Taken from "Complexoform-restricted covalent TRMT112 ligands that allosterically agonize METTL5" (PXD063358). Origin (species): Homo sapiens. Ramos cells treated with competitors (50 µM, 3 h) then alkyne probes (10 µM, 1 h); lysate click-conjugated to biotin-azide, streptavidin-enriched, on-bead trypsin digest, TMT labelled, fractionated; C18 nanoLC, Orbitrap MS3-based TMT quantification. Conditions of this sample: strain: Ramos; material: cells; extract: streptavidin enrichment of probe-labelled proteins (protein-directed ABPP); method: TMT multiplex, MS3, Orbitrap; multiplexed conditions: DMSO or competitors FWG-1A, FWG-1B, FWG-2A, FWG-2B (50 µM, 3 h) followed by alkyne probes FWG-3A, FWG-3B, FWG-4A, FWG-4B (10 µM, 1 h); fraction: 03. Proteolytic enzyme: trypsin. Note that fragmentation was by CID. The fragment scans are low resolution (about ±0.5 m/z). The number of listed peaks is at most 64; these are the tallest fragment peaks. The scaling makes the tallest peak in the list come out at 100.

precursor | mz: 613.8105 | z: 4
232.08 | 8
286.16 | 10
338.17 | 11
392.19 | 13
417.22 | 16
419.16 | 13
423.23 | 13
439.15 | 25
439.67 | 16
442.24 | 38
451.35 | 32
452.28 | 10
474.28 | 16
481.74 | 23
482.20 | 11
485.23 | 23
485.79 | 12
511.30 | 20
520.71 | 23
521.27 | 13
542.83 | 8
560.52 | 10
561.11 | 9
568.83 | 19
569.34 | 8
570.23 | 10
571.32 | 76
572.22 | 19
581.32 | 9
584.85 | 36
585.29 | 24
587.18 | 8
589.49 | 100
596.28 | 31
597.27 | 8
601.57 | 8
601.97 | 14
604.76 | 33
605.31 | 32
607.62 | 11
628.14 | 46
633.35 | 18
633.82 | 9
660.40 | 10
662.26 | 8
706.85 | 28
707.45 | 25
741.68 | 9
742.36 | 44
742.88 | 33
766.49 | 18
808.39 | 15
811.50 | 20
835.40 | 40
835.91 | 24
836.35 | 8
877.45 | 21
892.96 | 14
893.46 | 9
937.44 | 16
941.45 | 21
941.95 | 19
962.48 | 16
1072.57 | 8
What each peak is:
232.08  y2 +GR
474.28  y4 +LE
589.49  y5 +D
568.83  y7++ +DK[+304.2071]
633.35  y8++ +E
706.85  y9++ +F
742.36  y10++ +A
835.40  y12++ +GE
892.96  y13++ +D
941.95  y14++ +P
628.14  y14+++
442.24  b1 +[+304.2071]-H
571.32  b2 +E
286.16  b2++
392.19  b4++ +PD
485.23  b6++ +GE
520.71  b7++ +A
585.29  b8-H2O++
572.22  b2 iso1
Top candidate: [+304.2071]-HEPDGEAFEDK[+304.2071]DLEGR
Confidence: firm, 99%
Mods: a TMTpro tag on the N-terminus and a TMTpro tag on K11 | Elemental formula: C93[13C]14H164N24[15N]4O37 | Calculated mass: 2451.2163 Da | Precursor mass error: -1.4 ppm | Species: Homo sapiens | Precursor neutral mass: 2451.213 Da | Order not fixed by the main ion series: G5-E6, D10-K11, L13-E14, G15-R16